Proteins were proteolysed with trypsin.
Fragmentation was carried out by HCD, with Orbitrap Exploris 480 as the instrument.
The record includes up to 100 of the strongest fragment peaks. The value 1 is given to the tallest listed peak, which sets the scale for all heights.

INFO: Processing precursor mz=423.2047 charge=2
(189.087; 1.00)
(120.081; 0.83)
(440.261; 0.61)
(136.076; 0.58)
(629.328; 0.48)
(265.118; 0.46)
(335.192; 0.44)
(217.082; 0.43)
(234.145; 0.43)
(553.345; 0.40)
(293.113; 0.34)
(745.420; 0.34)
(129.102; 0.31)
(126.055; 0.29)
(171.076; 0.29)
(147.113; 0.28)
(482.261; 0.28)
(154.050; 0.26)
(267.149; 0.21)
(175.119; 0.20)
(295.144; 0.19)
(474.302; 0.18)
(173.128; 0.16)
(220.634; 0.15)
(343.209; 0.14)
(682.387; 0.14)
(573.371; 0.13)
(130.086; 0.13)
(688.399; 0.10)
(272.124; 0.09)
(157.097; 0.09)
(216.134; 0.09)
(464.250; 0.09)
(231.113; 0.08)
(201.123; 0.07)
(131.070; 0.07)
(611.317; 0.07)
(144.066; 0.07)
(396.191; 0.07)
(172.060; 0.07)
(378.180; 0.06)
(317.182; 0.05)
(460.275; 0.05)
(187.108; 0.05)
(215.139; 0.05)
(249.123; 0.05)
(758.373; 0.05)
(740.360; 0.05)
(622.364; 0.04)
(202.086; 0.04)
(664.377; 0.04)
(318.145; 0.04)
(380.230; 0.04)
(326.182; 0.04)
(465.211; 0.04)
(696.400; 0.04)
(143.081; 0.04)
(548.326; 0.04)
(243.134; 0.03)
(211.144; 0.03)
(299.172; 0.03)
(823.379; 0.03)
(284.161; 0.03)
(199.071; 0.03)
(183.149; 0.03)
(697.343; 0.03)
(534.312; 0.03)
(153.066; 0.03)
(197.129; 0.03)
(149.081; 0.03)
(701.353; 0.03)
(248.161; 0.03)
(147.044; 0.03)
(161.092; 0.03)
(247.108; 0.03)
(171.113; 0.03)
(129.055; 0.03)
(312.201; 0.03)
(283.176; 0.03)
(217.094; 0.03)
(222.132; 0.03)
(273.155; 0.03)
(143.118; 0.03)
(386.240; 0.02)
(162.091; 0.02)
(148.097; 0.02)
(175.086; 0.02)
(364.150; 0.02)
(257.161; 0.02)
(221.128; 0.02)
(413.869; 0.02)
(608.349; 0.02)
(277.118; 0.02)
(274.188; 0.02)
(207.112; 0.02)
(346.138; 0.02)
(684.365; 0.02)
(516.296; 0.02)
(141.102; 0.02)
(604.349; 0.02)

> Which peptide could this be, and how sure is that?
  SEFFTSK (confidence 99%)

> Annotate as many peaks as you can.
immonium F at 120.081 | y1-H2O at 129.102 | y1-NH3 at 130.086 | y1 at 147.113 | a2 at 189.087 | b2-H2O at 199.071 | y2-H2O at 216.134 | b2 at 217.082 | y2 at 234.145 | y3-H2O at 317.182 | y3 at 335.192 | b3-H2O at 346.138 | b3 at 364.150 | internal FFT-H2O at 378.180 | internal FFT at 396.191 | y4-H2O at 464.250 | y4 at 482.261 | y5-H2O at 611.317 | y5 at 629.328 | y6-H2O at 740.360 | y6 at 758.373